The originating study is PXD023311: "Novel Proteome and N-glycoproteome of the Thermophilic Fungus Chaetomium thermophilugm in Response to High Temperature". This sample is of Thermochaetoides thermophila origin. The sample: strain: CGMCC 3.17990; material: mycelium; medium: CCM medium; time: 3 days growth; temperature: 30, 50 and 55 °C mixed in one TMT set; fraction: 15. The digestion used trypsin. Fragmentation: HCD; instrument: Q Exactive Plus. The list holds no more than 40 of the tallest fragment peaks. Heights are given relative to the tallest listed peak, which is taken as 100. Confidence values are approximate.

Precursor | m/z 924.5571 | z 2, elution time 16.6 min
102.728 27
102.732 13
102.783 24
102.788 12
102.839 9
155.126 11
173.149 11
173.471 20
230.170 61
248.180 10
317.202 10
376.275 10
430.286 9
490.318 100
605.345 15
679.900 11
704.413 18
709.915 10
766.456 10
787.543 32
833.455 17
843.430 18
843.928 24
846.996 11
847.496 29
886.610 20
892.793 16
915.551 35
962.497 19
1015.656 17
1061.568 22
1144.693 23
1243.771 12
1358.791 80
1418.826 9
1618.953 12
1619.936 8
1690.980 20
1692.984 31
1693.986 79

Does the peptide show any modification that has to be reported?
Yes, specifically a TMT 6/10/11-plex tag on the N-terminus, a TMT 6/10/11-plex tag on K3 and a TMT 6/10/11-plex tag on K11.

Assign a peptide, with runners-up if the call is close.
[TMT6plex]-SLK[TMT6plex]VEEVDGGK[TMT6plex]
Confidence: 0.99

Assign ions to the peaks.
490.318 -> y3 | 1358.791 -> b8 | 230.170 -> intact tag | 915.551 -> prec-H2O++ | 787.543 -> b3 | 1144.693 -> b6 | 1061.568 -> y8 | 886.610 -> b4 | 962.497 -> y7 | 704.413 -> y5 | 833.455 -> y6 | 1015.656 -> b5 | 605.345 -> y4 | 1243.771 -> b7 | 679.900 -> b8++ | 709.915 -> y9++ | 376.275 -> y1 | 766.456 -> y10++ | 317.202 -> b1 | 430.286 -> b2 | 1418.826 -> y9